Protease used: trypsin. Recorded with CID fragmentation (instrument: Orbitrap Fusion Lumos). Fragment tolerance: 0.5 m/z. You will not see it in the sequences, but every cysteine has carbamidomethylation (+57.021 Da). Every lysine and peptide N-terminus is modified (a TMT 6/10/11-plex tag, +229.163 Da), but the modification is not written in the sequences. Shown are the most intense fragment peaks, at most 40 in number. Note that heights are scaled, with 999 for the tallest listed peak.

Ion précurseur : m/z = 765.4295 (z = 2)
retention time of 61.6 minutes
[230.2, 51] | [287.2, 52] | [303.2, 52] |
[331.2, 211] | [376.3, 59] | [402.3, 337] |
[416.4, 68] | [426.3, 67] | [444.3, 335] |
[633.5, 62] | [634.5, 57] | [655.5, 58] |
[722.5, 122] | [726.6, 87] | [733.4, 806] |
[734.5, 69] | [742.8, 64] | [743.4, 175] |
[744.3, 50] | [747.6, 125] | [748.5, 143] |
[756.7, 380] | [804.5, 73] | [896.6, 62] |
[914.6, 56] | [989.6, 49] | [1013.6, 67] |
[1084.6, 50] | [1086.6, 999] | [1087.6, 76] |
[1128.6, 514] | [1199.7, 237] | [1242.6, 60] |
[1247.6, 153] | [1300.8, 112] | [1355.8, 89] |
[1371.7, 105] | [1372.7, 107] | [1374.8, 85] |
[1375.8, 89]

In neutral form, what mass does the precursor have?
Evaluating 2 × (m/z − 1.00728) gives 1528.844 Da.

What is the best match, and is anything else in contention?
TLPNASTVDNIR
How sure: high

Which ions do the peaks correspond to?
y10 = 1086.6 | b9 = 1128.6 | parent-18^2 = 756.7 | y3 = 402.3 | b2 = 444.3 | y11 = 1199.7 | b1 = 331.2 | b11 = 1355.8 | b5 = 726.6 | y10 iso1 = 1087.6 | y7 = 804.5 | a2 = 416.4 | b2-18 = 426.3 | b8 = 1013.6 | b7-18 = 896.6 | b10 = 1242.6 | b4 = 655.5 | b7 = 914.6 | a1 = 303.2 | y9 = 989.6

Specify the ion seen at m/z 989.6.
The identity of the m/z 989.6 peak is y9: the last 9 residues (NASTVDNIR), charge 1+.